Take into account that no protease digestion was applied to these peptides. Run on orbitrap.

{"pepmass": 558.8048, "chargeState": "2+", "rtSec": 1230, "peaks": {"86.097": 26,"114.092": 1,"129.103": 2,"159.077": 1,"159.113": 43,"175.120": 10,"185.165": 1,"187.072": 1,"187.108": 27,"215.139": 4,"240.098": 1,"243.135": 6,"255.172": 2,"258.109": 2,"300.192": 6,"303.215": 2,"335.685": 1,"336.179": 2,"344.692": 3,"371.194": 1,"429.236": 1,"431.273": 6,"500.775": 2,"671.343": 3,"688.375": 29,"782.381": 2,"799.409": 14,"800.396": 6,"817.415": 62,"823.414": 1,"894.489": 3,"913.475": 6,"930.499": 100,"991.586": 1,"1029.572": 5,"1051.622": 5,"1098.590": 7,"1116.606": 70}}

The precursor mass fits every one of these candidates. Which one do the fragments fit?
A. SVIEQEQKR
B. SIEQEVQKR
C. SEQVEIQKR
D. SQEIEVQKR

SVIEQEQKR, labeled A. The b and y ion matches total 11 for A, 4 for B, 4 for C and 4 for D.

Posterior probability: 99%
Peak identities: 86.097 = imm. L/I; 159.113 = a2; 175.120 = y1; 187.108 = b2; 215.139 = internal-IE-CO; 240.098 = internal-EQ-H2O; 243.135 = internal-IE; 258.109 = internal-EQ; 300.192 = b3; 303.215 = y2; 335.685 = y5-H2O++; 336.179 = y5-NH3++; 344.692 = y5++; 371.194 = internal-IEQ; 429.236 = b4; 431.273 = y3; 671.343 = y5-NH3; 688.375 = y5; 799.409 = y6-H2O; 800.396 = y6-NH3; 817.415 = y6; 913.475 = y7-NH3; 930.499 = y7; 1029.572 = y8; 1116.606 = precursor